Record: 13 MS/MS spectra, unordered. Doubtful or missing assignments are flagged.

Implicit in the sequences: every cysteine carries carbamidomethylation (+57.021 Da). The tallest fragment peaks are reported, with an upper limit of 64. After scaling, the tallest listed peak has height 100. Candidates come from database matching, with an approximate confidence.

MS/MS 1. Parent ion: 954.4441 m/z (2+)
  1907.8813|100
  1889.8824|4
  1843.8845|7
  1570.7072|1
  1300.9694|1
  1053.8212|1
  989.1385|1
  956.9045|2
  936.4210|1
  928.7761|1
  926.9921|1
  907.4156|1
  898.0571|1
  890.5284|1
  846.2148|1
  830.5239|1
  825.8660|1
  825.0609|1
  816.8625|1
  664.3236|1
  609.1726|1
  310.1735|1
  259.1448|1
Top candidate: FKLEENYNM(ox)NDALYK - 60%; else anything else - 40%
Interpreted peaks: 310.1735: y2; 816.8625: y13²⁺; 259.1448: b2-NH3; 907.4156: b7-NH3; 1907.8813: precursor

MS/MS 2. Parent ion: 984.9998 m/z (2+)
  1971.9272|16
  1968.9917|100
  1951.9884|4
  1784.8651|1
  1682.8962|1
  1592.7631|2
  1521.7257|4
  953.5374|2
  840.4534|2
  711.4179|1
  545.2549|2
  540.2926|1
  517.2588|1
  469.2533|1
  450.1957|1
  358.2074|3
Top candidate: LAHFAWISHQCFLPNK - 90%
Modifications: only the fixed ones; Elemental formula: C93H133N25O21S; Calculated mass: 1967.9829 Da; Intensity explained: 75%; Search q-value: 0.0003
Interpreted peaks: 358.2074: y3; 1784.8651: y14; 469.2533: b4; 540.2926: b5; 1968.9917: precursor

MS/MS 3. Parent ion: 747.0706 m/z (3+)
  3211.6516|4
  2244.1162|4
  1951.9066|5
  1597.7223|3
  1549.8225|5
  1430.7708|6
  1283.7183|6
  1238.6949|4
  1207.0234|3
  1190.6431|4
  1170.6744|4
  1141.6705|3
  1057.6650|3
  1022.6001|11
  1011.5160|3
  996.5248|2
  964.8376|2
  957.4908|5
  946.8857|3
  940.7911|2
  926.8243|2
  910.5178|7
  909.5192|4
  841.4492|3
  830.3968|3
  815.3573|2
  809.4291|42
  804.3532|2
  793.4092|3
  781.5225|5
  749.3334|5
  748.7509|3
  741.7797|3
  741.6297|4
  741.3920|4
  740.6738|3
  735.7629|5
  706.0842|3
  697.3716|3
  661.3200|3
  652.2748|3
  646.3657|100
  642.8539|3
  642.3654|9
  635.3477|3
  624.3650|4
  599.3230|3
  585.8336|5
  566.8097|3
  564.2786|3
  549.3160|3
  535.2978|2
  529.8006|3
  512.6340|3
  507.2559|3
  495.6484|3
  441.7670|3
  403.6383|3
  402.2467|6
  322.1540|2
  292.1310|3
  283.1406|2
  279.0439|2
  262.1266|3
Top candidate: LVGIHELFLFNFYPFVQR - 90%
Modifications: none; Elemental formula: C112H159N25O24; Calculated mass: 2238.1990 Da; Intensity explained: 52%; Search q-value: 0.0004
Interpreted peaks: 402.2467: y3; 549.3160: y4; 646.3657: y5; 809.4291: y6; 909.5192: b8; 1022.6001: b9; 1283.7183: b11; 642.3654: b11²⁺; 1430.7708: b12; 741.3920: precursor-NH3³⁺

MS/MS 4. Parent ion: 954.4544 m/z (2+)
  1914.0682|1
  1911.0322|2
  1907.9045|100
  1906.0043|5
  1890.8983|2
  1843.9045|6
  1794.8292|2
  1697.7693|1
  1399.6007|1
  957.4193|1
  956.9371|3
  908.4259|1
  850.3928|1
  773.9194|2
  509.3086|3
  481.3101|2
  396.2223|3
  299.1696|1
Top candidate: LPQGLPTEETM(ox)SSTCLK - 90%
Modifications: oxidation on M11; Elemental formula: C79H134N20O30S2; Calculated mass: 1906.9016 Da; Intensity explained: 81%; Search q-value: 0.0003
Interpreted peaks: 1399.6007: y12; 1697.7693: y15; 1794.8292: y16; 396.2223: b4; 509.3086: b5; 481.3101: a5; 1907.9045: precursor

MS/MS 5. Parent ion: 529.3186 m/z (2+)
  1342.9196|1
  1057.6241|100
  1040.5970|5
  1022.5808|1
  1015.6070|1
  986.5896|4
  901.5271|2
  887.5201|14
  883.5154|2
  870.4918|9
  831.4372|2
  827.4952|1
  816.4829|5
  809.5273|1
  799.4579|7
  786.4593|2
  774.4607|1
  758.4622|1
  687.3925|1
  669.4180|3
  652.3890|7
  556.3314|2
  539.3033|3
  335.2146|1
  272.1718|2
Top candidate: AVAFLQRPR - 99%
Modifications: none; Elemental formula: C48H80N16O11; Calculated mass: 1056.6192 Da; Intensity explained: 90%; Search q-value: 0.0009
Interpreted peaks: 272.1718: y2; 556.3314: y4; 669.4180: y5; 335.2146: y5²⁺; 816.4829: y6; 887.5201: y7; 986.5896: y8; 786.4593: b7; 883.5154: b8; 539.3033: y4-NH3; 652.3890: y5-NH3; 799.4579: y6-NH3; 870.4918: y7-NH3; 758.4622: a7; 1057.6241: precursor

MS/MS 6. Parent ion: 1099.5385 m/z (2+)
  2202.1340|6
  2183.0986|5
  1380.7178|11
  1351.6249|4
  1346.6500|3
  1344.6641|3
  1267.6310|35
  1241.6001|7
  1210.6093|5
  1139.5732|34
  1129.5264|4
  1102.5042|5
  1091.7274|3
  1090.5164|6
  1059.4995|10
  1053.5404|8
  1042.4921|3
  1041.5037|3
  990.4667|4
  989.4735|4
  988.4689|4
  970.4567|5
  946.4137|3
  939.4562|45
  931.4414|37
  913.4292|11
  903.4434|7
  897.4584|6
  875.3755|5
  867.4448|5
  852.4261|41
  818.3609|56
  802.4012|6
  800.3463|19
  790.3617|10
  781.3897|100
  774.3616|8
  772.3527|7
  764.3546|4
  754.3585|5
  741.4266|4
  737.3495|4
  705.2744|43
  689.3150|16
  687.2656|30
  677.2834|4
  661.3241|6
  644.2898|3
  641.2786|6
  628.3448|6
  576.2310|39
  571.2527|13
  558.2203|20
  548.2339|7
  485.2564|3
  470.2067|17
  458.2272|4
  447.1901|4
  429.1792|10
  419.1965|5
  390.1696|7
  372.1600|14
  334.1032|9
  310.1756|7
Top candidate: ELM(ox)GEEILGASLSAPLTCYK - 99%
Modifications: oxidation on M3; Elemental formula: C95H156N22O33S2; Calculated mass: 2197.0647 Da; Intensity explained: 83%; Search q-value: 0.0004
Interpreted peaks: 310.1756: y2; 470.2067: y3; 571.2527: y4; 781.3897: y6; 852.4261: y7; 939.4562: y8; 1139.5732: y10; 1210.6093: y11; 1267.6310: y12; 1380.7178: y13; 390.1696: b3; 447.1901: b4; 576.2310: b5; 705.2744: b6; 818.3609: b7; 931.4414: b8; 988.4689: b9; 1059.4995: b10; 1346.6500: b13; 867.4448: y16-H2O²⁺; 372.1600: b3-H2O; 429.1792: b4-H2O; 558.2203: b5-H2O; 641.2786: b6-CH4SO; 687.2656: b6-H2O; 754.3585: b7-CH4SO; 800.3463: b7-H2O; 913.4292: b8-H2O; 970.4567: b9-H2O; 1241.6001: b12-H2O; 419.1965: a4; 548.2339: a5; 677.2834: a6; 790.3617: a7; 903.4434: a8; 334.1032: int. M(ox)GE; 485.2564: int. EEIL; 989.4735: b9 iso1

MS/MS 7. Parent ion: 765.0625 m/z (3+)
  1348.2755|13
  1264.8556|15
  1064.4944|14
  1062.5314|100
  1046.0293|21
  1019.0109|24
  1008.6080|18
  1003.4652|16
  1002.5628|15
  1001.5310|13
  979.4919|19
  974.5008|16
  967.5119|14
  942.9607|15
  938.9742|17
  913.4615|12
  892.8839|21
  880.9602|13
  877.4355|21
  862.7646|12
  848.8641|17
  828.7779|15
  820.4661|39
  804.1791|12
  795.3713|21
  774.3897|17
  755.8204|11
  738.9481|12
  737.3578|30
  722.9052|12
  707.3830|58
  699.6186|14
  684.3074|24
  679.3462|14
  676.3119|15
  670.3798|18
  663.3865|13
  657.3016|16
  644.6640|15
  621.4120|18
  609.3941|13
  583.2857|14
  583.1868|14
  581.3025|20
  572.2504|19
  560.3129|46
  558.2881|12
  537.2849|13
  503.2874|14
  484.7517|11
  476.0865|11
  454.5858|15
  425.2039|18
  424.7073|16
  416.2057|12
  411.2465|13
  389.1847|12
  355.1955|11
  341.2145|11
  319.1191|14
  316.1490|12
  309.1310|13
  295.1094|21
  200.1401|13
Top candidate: NGHTGQLSAITVFM(ox)LFGGSLAR - 90%
Modifications: oxidation on M14; Elemental formula: C101H161N29O30S; Calculated mass: 2292.1685 Da; Intensity explained: 34%; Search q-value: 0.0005
Interpreted peaks: 503.2874: y5; 560.3129: y6; 707.3830: y7; 820.4661: y8; 967.5119: y9; 309.1310: b3; 795.3713: b8; 979.4919: b10; 737.3578: b14²⁺; 389.1847: b8-H2O²⁺; 424.7073: b9-H2O²⁺; 1062.5314: b11-H2O; 581.3025: b12-H2O²⁺

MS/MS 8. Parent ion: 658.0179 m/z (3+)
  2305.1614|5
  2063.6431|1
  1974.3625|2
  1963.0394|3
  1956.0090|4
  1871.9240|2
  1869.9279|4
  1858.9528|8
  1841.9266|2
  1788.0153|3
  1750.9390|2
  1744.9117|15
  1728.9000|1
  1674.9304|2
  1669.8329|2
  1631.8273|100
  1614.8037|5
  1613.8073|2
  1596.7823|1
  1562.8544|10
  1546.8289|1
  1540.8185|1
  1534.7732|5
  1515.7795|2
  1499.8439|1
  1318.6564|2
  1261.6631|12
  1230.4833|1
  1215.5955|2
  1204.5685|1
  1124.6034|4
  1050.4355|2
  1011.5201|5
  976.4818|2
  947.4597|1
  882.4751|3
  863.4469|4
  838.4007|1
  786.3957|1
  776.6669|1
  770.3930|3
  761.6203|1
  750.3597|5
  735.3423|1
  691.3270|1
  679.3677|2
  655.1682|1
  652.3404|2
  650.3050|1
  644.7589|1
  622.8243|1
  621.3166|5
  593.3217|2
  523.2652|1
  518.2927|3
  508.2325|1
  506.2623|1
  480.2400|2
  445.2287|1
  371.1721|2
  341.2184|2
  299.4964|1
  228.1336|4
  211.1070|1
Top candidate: LNIPCLHLEINHTIER - 99%
Modifications: only the fixed ones; Elemental formula: C86H142N26O25S; Calculated mass: 1971.0360 Da; Intensity explained: 70%; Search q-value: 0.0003
Interpreted peaks: 518.2927: y4; 882.4751: y7; 1011.5201: y8; 506.2623: y8²⁺; 1124.6034: y9; 1261.6631: y10; 1534.7732: y12; 1631.8273: y13; 1744.9117: y14; 1858.9528: y15; 228.1336: b2; 341.2184: b3; 622.8243: y10-NH3²⁺; 679.3677: y11-NH3²⁺; 1613.8073: y13-H2O; 1614.8037: y13-NH3; 1841.9266: y15-NH3; 211.1070: b2-NH3; 593.3217: b10-H2O²⁺; 652.3404: precursor-NH3³⁺; 371.1721: int. IPC; 508.2325: int. PCLH; 621.3166: int. PCLHL; 750.3597: int. PCLHLE

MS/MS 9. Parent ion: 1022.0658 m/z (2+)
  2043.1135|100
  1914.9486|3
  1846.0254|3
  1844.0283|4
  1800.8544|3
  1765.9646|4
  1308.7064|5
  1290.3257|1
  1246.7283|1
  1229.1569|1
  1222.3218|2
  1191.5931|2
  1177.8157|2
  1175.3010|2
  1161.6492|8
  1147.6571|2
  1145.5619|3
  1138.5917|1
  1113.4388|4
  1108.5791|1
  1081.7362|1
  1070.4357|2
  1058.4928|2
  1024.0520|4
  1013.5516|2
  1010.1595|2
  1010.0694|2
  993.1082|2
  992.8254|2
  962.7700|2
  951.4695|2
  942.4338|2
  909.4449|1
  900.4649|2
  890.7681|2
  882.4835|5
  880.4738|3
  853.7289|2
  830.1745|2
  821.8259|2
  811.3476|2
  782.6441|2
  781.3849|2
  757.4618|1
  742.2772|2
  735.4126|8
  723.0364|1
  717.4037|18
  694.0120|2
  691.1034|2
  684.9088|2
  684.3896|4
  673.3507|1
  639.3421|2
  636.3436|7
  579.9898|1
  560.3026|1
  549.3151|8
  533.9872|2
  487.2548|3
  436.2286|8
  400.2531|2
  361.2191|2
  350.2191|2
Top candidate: AQHVLSVFPLAVCIFSVR - 90%
Modifications: only the fixed ones; Elemental formula: C95H151N25O23S; Calculated mass: 2042.1135 Da; Intensity explained: 64%; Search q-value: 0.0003
Interpreted peaks: 361.2191: y3; 880.4738: y7; 1161.6492: y10; 1308.7064: y11; 1844.0283: y16; 436.2286: b4; 549.3151: b5; 636.3436: b6; 735.4126: b7; 882.4835: b8; 717.4037: b7-H2O; 1013.5516: precursor-NH3²⁺; 2043.1135: precursor; 350.2191: int. HVL

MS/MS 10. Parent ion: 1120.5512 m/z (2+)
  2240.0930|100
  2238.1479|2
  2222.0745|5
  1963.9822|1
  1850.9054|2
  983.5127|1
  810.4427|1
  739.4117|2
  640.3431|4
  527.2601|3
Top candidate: FEIHIVAQFDNHNSQVWR - 90%
Modifications: none; Elemental formula: C102H146N30O28; Calculated mass: 2239.0923 Da; Intensity explained: 93%; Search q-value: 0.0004
Interpreted peaks: 1850.9054: y15; 1963.9822: y16; 527.2601: b4; 640.3431: b5; 739.4117: b6; 810.4427: b7; 2240.0930: precursor

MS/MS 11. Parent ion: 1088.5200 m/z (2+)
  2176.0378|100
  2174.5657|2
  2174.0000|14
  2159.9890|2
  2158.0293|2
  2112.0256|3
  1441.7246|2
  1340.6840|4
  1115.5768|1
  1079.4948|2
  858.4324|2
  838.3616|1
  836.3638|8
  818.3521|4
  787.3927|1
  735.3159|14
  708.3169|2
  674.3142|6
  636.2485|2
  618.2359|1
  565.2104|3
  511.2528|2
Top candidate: SGCLM(ox)AVTPQGSIAIYGGYSK - 90%
Modifications: oxidation on M5; Elemental formula: C94H150N24O31S2; Calculated mass: 2175.0340 Da; Intensity explained: 85%; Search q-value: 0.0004
Interpreted peaks: 511.2528: y5; 674.3142: y6; 787.3927: y7; 858.4324: y8; 1115.5768: y11; 1340.6840: y13; 1441.7246: y14; 565.2104: b5; 636.2485: b6; 735.3159: b7; 836.3638: b8; 618.2359: b6-H2O; 818.3521: b8-H2O; 2176.0378: precursor

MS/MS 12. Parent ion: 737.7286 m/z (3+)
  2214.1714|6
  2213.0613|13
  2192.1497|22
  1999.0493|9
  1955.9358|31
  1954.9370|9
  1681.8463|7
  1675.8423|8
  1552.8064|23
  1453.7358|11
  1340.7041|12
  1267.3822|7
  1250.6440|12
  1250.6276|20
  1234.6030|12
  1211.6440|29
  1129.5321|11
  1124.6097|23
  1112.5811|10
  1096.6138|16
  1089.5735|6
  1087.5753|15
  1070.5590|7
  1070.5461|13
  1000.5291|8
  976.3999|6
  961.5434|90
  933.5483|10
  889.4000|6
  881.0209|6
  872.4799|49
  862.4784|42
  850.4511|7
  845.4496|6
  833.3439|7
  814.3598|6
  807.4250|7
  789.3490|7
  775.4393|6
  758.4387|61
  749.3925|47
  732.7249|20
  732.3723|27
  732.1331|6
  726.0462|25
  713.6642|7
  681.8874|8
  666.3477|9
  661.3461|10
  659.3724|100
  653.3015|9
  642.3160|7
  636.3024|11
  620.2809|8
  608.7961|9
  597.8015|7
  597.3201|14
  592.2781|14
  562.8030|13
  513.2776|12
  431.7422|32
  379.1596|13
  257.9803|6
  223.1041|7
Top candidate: QDAIHAILVYSQNVEELLR - 99%
Modifications: none; Elemental formula: C98H159N27O31; Calculated mass: 2210.1695 Da; Intensity explained: 65%; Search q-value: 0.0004
Interpreted peaks: 659.3724: y5; 758.4387: y6; 872.4799: y7; 1000.5291: y8; 1087.5753: y9; 1250.6440: y10; 636.3024: b6; 749.3925: b7; 862.4784: b8; 431.7422: b8²⁺; 961.5434: b9; 1124.6097: b10; 562.8030: b10²⁺; 1211.6440: b11; 1453.7358: b13; 1552.8064: b14; 1681.8463: b15; 1070.5461: y9-NH3; 666.3477: y11-H2O²⁺; 732.3723: b7-NH3; 845.4496: b8-NH3; 597.3201: b11-H2O²⁺; 597.8015: b11-NH3²⁺; 661.3461: b12-H2O²⁺; 933.5483: a9; 1096.6138: a10; 379.1596: int. YSQ

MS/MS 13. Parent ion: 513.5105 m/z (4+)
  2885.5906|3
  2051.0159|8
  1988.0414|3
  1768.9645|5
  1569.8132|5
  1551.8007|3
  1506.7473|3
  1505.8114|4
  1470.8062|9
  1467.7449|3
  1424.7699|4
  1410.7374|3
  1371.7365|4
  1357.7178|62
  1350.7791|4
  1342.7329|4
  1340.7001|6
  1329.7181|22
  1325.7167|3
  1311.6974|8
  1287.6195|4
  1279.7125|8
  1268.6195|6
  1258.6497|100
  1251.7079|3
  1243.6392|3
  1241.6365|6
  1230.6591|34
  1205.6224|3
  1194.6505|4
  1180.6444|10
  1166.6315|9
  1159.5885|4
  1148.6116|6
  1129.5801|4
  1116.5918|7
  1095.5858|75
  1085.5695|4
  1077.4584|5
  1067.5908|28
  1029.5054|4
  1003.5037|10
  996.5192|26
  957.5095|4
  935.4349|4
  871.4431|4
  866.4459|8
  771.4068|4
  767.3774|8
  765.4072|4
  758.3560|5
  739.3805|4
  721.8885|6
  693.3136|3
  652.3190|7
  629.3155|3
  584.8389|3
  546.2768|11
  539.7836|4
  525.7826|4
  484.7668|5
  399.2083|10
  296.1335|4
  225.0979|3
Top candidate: SHAWGILHTLLEM(ox)FSHR - 90%
Modifications: oxidation on M13; Elemental formula: C93H139N27O24S; Calculated mass: 2050.0207 Da; Intensity explained: 17%; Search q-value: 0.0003
Interpreted peaks: 399.2083: y3; 546.2768: y4; 693.3136: y5; 935.4349: y7; 1569.8132: y13; 225.0979: b2; 296.1335: b3; 652.3190: b6; 765.4072: b7; 1003.5037: b9; 1116.5918: b10; 629.3155: y5-CH4SO; 758.3560: y6-CH4SO; 871.4431: y7-CH4SO; 1085.5695: y9-CH4SO; 1268.6195: y10-H2O; 1505.8114: y13-CH4SO; 1551.8007: y13-H2O; 1340.7001: b12-H2O; 2051.0159: precursor

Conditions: Organism: Mus musculus. The protease here was trypsin. Instrument of acquisition: timsTOF Pro. Processing: isotope clusters collapsed and converted to charge 1; other peaks left as measured.